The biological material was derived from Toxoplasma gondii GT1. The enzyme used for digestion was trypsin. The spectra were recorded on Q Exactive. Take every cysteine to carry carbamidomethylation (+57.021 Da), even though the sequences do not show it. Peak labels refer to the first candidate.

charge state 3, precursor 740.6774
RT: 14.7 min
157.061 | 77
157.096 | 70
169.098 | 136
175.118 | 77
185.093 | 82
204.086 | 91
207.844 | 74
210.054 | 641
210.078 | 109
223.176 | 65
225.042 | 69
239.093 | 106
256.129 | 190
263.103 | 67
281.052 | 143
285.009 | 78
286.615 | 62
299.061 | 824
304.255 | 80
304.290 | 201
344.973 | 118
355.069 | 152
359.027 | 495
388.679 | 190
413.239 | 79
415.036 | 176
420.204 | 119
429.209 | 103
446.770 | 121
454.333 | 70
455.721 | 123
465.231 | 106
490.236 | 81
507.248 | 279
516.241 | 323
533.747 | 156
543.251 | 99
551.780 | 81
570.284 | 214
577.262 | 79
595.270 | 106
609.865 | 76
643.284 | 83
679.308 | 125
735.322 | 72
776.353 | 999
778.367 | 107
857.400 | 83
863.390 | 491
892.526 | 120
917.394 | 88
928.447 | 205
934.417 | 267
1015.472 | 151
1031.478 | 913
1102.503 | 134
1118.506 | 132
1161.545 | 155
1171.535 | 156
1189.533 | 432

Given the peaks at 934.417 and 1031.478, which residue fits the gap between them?
Gap 97.061: proline (P), residue mass 97.053.

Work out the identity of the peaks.
a2	157.096
int. PA	169.098
y1	175.118
b2	185.093
b3	256.129
y8^2	388.679
b9-H2O^2	420.204
b9^2	429.209
b10-H2O^2	455.721
y5	507.248
y11^2	516.241
b12-NH3^2	543.251
b13^2	595.270
y7	679.308
y8	776.353
b9	857.400
y9	863.390
y10-NH3	917.394
b10	928.447
y10	934.417
b11	1015.472
y11	1031.478
b12	1102.503
y12	1118.506
a13	1161.545
b13-H2O	1171.535
b13	1189.533

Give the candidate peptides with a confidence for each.
SPARPSSSSASSSPASPGDSSASR
Assignment confidence: 0.99
Lower-ranked matches: none

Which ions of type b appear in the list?
b2, b3, b9, b10, b11, b12 and b13.